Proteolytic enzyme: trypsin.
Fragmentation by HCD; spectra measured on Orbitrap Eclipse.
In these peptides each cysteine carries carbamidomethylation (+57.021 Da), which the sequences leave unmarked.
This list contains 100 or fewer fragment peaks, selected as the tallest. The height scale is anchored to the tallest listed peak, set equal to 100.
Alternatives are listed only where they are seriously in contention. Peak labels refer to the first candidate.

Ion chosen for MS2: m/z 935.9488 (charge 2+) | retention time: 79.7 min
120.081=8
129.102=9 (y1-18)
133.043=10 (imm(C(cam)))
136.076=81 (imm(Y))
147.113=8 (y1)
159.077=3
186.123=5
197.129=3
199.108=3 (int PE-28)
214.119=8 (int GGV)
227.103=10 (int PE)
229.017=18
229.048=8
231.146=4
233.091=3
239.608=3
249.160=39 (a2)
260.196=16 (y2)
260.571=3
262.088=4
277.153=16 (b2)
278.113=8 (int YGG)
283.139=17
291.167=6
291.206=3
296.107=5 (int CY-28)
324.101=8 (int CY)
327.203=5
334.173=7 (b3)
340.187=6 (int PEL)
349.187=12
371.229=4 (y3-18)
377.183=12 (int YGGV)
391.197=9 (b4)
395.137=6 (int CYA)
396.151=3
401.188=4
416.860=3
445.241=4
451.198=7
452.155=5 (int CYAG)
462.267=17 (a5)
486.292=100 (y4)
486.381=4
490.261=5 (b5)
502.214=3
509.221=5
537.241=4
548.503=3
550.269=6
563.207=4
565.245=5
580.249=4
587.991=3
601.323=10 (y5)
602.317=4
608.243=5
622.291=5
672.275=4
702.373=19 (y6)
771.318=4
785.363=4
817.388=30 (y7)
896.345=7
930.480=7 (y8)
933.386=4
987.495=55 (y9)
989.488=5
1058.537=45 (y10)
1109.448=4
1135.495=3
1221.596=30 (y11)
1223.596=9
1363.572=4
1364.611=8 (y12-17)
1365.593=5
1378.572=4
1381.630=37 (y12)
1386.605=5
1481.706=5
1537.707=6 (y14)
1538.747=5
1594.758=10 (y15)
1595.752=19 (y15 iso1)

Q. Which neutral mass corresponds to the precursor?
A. Take the m/z, subtract 1.00728, multiply what remains by 2, and you get 1869.883 Da.

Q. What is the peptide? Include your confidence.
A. LYGGVCYAGIDTDPELK [secure]